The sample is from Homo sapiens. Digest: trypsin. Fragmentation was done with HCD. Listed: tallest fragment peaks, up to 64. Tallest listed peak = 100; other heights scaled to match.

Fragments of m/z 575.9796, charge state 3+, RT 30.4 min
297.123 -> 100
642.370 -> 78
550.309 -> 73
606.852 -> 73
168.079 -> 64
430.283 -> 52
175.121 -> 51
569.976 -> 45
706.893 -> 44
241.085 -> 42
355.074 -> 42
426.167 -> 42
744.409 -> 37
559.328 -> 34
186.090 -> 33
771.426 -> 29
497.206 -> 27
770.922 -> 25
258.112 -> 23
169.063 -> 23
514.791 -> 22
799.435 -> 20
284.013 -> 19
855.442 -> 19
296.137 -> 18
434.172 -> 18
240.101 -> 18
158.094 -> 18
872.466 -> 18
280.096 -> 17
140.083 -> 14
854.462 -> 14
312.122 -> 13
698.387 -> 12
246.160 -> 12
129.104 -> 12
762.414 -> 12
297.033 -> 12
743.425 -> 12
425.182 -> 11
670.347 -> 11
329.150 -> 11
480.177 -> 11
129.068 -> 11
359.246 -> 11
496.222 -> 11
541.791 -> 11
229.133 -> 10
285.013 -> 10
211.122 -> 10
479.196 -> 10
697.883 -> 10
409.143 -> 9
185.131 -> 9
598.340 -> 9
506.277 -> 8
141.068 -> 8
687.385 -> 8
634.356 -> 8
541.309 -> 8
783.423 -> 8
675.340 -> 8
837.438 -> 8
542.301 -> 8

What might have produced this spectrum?
* QGQEALARLQ(deam)AALAER (99%)

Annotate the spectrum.
b3-NH3	297.123
y12++	642.370
y10++	550.309
y11++	606.852
b2-H2O	168.079
y1	175.121
prec-H2O+++	569.976
y13++	706.893
b4-NH3	426.167
y5	559.328
b2	186.090
y14++ iso1	771.426
b5-NH3	497.206
y14++	770.922
b2-NH3	169.063
y9++	514.791
y15++	799.435
y8-NH3	855.442
b3-H2O	296.137
a2	158.094
b8	854.462
y13-NH3++	698.387
y14-NH3++	762.414
b4-H2O	425.182
b5-H2O	496.222
y10-NH3++	541.791
y13-H2O++	697.883
y11-NH3++	598.340
y9-NH3++	506.277
y5-H2O	541.309
b8-NH3	837.438
y5-NH3	542.301

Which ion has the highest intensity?
For m/z 297.123, the assignment is b3-NH3: the first 3 residues (QGQ), charge 1+ after loss of ammonia.